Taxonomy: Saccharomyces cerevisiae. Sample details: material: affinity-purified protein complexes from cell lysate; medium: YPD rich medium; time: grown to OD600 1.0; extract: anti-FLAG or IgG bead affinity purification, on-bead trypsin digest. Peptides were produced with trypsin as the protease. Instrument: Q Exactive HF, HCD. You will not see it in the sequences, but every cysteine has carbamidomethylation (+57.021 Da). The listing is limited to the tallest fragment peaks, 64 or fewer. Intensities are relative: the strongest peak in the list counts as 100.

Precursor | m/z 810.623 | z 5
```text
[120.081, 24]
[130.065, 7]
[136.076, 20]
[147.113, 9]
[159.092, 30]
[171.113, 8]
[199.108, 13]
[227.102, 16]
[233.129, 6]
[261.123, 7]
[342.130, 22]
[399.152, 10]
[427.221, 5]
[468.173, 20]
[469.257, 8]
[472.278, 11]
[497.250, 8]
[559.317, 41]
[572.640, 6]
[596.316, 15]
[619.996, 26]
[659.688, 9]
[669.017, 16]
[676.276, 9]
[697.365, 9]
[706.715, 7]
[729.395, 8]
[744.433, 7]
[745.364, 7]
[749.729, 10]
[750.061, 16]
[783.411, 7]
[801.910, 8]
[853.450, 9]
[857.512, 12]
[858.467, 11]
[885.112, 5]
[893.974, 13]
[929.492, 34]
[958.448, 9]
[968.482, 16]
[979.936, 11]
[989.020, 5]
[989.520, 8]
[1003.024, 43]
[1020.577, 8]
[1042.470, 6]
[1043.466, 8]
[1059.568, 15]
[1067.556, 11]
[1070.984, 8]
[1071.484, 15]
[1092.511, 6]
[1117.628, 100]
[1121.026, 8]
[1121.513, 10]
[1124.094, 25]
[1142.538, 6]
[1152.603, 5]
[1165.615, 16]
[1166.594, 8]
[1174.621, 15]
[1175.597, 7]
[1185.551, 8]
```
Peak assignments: y1 147.113, y6 744.433, y7 857.512, y8 1020.577, y9 1117.628, y9(2+) 559.317, b6 676.276, b10 1142.538, b13(2+) 745.364, b13(3+) 497.250, b14(2+) 801.910, b15(3+) 572.640, b16(2+) 893.974, b16(3+) 596.316, b17(2+) 929.492, b17(3+) 619.996, b18(2+) 1003.024, b18(3+) 669.017, b19(2+) 1059.568, b19(3+) 706.715, b20(2+) 1124.094, b20(3+) 749.729, b21(2+) 1174.621, b21(3+) 783.411, b21-H2O(2+) 1165.615, int TP-CO 171.113, int TP 199.108, int PE 227.102, int PY-CO 233.129, int PY 261.123, int PED 342.130, int PEDG 399.152, int PYLQNL 729.395, immonium F 120.081, immonium Y 136.076, b20(3+)+i 750.061
Plausible peptides:
1. ASDHQHPQLQPIHILAAFIETPEDGSVPYLQNLIEK	0.90
Mods: none
Calculated mass: 4048.0694 Da
Share of listed intensity explained: 69%
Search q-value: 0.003
Protein: Heat shock protein 104 (HSP104, P31539)
Residues: 22-57
Cleavage: one end was not made by the enzyme